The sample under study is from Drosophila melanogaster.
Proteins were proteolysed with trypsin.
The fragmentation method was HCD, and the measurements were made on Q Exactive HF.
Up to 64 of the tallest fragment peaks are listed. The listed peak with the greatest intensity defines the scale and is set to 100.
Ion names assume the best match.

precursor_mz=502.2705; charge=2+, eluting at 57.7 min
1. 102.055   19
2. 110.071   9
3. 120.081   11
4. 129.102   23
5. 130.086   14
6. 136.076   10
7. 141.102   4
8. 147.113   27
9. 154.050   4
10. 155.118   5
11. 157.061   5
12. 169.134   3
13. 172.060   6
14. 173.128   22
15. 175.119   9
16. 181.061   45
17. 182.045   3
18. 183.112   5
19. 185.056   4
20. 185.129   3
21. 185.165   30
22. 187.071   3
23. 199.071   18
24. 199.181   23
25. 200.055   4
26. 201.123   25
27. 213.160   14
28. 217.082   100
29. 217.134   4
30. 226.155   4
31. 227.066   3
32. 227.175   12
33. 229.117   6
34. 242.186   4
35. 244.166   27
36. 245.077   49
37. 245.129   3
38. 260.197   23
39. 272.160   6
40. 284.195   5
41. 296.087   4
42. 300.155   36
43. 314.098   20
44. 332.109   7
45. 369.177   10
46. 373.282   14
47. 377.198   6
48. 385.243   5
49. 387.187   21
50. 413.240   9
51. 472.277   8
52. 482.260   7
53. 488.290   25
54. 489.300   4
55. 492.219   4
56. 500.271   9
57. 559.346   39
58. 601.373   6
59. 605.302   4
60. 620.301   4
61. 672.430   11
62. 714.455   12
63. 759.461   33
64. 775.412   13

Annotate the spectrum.
147.113 y1 | 260.197 y2 | 373.282 y3 | 559.346 y5 | 672.430 y6 | 759.461 y7 | 245.077 b2 | 332.109 b3 | 129.102 y1-H2O | 130.086 y1-NH3 | 242.186 y2-H2O | 227.066 b2-H2O | 314.098 b3-H2O | 217.082 a2 | 272.160 int. SIA | 300.155 int. IAD | 387.187 int. SIAD | 413.240 int. IADL | 102.055 imm(E)

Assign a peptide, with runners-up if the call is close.
DESIADLLK (confidence 99%)

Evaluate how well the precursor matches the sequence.
Compared with the calculated m/z (502.2689), the error amounts to +3.1 ppm.

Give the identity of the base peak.
The peak at m/z 217.082 comes from a2, that is, the first 2 residues (DE), charge 1+, minus CO.

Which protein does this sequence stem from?
IP19012p (CG13084-RA, A9UNF6), residues 34 to 42 (shared; other genes: 1).

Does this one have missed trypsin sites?
Zero missed sites.